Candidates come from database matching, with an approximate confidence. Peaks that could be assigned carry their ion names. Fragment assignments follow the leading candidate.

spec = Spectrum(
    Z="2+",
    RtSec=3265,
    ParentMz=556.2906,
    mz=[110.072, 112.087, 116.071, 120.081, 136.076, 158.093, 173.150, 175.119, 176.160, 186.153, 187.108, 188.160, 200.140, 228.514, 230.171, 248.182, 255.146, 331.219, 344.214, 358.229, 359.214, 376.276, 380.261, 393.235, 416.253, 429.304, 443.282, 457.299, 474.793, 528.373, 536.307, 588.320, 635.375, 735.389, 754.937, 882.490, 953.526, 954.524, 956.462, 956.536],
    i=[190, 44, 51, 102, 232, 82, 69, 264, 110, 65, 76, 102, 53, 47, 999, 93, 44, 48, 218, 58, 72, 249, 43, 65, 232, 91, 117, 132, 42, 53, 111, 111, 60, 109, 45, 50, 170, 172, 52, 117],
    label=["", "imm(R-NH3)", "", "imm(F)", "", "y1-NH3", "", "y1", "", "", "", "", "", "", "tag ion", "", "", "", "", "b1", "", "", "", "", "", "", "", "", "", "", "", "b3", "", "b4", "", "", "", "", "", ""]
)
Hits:
* [TMT6plex]-QTEFMAR (probable)
Modified residues: a TMT 6/10/11-plex tag on the N-terminus; Theoretical neutral mass: 1110.5695 Da; Mass error: -2.5 ppm; Matched intensity: 35%; Cleavages seen: 4 of 6; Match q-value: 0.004; Protein: Endoplasmic reticulum transmembrane helix translocase (SPF1, P39986); Taxon: Saccharomyces cerevisiae; Stretches of unproven order: T2-E3, M5-A6

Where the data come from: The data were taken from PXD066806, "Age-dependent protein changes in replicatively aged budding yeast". Biological source: Saccharomyces cerevisiae. The study asks which nuclear proteins change in abundance in the earliest stages of replicative aging in budding yeast. Nuclei from young daughter cells (about 0-2 generations) and moderately aged mother cells (about 6-7 generations) from mini-chemostat aging devices were compared by TMT proteomics, with 5 biological replicates per group multiplexed together. Sample details: strain: BY4743 (diploid); material: isolated nuclei. Proteins were proteolysed with trypsin. Acquisition instrument: Q Exactive.